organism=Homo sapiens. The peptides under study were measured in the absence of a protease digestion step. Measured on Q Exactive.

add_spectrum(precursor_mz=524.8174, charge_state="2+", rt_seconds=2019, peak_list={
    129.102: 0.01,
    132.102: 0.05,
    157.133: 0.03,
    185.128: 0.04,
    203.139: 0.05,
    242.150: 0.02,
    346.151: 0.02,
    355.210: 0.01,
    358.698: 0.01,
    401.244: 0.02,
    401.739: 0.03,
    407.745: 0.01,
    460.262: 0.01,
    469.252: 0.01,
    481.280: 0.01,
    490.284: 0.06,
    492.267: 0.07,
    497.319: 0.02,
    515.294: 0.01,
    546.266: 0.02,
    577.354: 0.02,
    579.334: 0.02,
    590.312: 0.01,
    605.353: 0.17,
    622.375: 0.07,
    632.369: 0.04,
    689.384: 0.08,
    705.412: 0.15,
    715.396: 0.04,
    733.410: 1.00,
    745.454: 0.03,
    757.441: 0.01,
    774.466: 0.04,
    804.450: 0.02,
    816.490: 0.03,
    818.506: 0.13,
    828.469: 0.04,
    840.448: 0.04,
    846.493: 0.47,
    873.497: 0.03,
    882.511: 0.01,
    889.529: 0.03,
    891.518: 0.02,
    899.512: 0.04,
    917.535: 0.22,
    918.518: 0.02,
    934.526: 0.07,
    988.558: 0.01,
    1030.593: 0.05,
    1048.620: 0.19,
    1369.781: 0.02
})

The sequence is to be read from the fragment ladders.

Neutral mass 1047.620 Da (precursor m/z 524.8174, 2+).

b ions read from the N-terminal end; the starting point is a proton (1.007):
b? 355.210: +354.203 = an unresolved gap
b? 492.267: +137.057 = H
b? 605.353: +113.086 = L/I
b? 733.410: +128.057 = Q
b? 846.493: +113.083 = L/I
b? 917.535: +71.042 = A
Between the last b ion and the whole peptide (MH+ - H2O): 113.08 = L/I

Combined: [gap 354.203]HLQLAL. These steps give only the mass of each gap. L = Leu or Ile.

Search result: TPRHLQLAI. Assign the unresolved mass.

Gap 354.203 -> TPR (354.202)
Peptide mass: 1047.619 Da (calculated).

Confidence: very strong
Annotated peaks: y1 = 132.10, y2 = 203.14, b3 = 355.21, b4 = 492.27, b5 = 605.35, b6 = 733.41, b7 = 846.49, b8 = 917.54, y2-18 = 185.13, b6-18 = 715.40, b6-17(2+) = 358.70, b8-18 = 899.51, a5 = 577.35, a6 = 705.41, prec = 1048.62, int(LQ) = 242.15